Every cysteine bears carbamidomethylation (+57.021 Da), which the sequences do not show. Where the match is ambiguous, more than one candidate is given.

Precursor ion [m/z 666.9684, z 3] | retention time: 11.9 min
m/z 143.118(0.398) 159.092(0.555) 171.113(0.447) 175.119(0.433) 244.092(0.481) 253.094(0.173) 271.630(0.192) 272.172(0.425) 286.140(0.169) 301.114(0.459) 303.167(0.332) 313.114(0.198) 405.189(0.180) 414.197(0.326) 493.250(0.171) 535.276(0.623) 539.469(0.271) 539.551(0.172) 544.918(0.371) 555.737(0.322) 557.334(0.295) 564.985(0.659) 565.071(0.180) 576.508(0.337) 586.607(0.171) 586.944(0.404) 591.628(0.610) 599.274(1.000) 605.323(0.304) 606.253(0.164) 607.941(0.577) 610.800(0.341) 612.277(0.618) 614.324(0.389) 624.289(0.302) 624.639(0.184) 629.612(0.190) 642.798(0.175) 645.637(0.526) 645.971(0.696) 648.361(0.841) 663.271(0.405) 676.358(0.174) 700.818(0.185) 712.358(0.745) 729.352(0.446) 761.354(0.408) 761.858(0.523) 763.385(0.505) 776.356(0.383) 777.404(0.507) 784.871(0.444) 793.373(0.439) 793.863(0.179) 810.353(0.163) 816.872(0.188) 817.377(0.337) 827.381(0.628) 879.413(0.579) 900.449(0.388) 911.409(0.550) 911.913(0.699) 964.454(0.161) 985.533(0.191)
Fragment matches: 175.119 is y1; 606.253 is y4; 663.271 is y5; 776.356 is y6; 642.798 is y10^2+; 171.113 is b2; 286.140 is b3; 414.197 is b4; 612.277 is b10^2+; 405.189 is y3-CH4SO; 599.274 is y5-CH4SO; 712.358 is y6-CH4SO; 827.381 is y7-CH4SO; 610.800 is y10-CH4SO^2+; 143.118 is a2; 645.637 is precursor-CH4SO^3+; 159.092 is Imm-W; 645.971 is precursor-CH4SO^3+ iso1
Proposed peptides:
1. IGDQWDKQHDLGHM[Oxidation]M[Oxidation]R (secure, 99%)
Share of listed intensity explained: 33% | Backbone bonds with an ion: 8 of 15 | Source protein: Fibronectin (Fn1, P11276) | Residues: 480-495 | Measured neutral mass: 1997.883 Da

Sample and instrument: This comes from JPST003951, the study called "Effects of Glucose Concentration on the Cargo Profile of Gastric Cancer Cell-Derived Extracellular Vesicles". The sample was prepared from Mus musculus. Sample details: strain: GAN-KP gastric cancer cells; material: extracellular vesicles from conditioned medium. Proteolytic enzyme: trypsin. MS used: Q Exactive.